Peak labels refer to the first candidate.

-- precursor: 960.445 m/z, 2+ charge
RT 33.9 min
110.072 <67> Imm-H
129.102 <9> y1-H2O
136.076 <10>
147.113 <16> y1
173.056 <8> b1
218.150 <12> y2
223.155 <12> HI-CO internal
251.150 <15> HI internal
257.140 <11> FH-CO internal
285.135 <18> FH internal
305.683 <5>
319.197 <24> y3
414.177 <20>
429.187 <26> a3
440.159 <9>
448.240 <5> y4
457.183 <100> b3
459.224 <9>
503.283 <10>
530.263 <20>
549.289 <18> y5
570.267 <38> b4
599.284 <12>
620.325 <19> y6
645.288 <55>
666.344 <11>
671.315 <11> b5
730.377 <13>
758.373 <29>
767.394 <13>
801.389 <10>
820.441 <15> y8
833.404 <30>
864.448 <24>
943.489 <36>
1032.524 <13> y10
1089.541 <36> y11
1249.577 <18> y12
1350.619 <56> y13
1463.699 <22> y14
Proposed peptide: (+43.01)-EFHITC(+57.02)GPDSLATETAK 0.90
Modifications: carbamylation on the N-terminus and carbamidomethylation on C6
Elemental formula: C81H126N22O30S
Intensity explained: 64%
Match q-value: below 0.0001
Protein match: Presequence protease, mitochondrial (Pitrm1, Q8K411)
Protein's organism: Mus musculus

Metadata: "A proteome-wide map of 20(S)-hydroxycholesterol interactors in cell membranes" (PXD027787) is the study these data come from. This one is from Mus musculus. Conditions of this sample: strain: NIH3T3; material: cell lysate; extract: biotinylated 20(S)-hydroxycholesterol probe pulldown. The proteins underwent trypsin digestion. Fragmentation = HCD.